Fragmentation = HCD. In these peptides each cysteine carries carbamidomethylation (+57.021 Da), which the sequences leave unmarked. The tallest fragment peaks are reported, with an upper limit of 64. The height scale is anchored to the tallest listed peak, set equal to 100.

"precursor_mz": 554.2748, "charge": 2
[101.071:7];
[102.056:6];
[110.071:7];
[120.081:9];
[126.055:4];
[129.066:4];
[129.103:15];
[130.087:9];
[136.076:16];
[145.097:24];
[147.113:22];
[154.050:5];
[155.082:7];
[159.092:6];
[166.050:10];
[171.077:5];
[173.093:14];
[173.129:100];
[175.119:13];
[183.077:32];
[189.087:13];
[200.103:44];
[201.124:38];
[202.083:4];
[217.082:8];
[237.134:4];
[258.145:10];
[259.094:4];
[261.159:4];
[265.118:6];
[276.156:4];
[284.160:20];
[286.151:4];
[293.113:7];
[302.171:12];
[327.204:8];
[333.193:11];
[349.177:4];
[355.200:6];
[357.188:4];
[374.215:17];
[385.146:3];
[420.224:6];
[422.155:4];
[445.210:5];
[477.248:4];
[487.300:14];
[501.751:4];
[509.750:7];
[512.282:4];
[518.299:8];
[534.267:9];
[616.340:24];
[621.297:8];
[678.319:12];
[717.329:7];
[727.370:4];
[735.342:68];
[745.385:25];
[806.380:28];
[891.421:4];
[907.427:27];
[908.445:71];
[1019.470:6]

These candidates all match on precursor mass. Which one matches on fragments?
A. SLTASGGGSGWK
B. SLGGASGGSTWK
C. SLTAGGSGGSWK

Answer: C, SLTAGGSGGSWK.

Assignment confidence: almost certain
Ions assigned: 101.071 internal AG-CO, 129.066 internal AG, 129.103 y1-H2O, 130.087 y1-NH3, 145.097 internal TA-CO, 147.113 y1, 155.082 internal TA-H2O, 159.092 imm(W), 173.093 internal TA, 173.129 a2, 201.124 b2, 202.083 internal GGS, 284.160 b3-H2O, 302.171 b3, 333.193 y2, 355.200 b4-H2O, 420.224 y3, 445.210 y10-H2O++, 477.248 y4, 501.751 y11-H2O++, 534.267 y5, 621.297 y6, 678.319 y7, 717.329 y8-H2O, 735.342 y8, 806.380 y9, 907.427 y10